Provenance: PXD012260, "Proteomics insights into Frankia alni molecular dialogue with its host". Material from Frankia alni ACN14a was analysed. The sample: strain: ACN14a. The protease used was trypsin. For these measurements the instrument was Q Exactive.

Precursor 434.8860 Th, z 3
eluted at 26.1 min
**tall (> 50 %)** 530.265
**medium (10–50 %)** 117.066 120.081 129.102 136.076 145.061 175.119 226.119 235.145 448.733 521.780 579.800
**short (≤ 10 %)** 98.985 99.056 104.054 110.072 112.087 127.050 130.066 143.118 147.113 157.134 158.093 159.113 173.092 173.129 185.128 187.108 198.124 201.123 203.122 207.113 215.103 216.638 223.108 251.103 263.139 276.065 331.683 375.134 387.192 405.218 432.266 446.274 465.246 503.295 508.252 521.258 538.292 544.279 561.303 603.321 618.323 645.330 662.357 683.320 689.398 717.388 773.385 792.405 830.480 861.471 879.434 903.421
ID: GSVYSFTETRR
Assignment confidence: 99%
Mods: none; Error: -0.2 ppm; Intensity explained: 72%; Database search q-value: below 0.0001; Organism: Frankia alni; Neutral mass: 1301.636 Da; Stretches of unproven order: G1-S2, T7-E8, T9-R10
Interpreted peaks:
mz,ion
175.12,y(1)
432.27,y(3)
216.64,y(3)²⁺
662.36,y(5)
331.68,y(5)²⁺
405.22,y(6)²⁺
448.73,y(7)²⁺
530.27,y(8)²⁺
579.80,y(9)²⁺
145.06,b(2)
158.09,y(1)-NH3
544.28,y(4)-NH3
645.33,y(5)-NH3
792.41,y(6)-NH3
879.43,y(7)-NH3
521.26,y(8)-H2O²⁺
127.05,b(2)-H2O
226.12,b(3)-H2O
117.07,a(2)
159.11,int(SV-CO)
187.11,int(SV)
223.11,int(YS-CO)
235.15,int(VY-CO)
251.10,int(YS)
263.14,int(VY)
112.09,immonium R-NH3
120.08,immonium F
136.08,immonium Y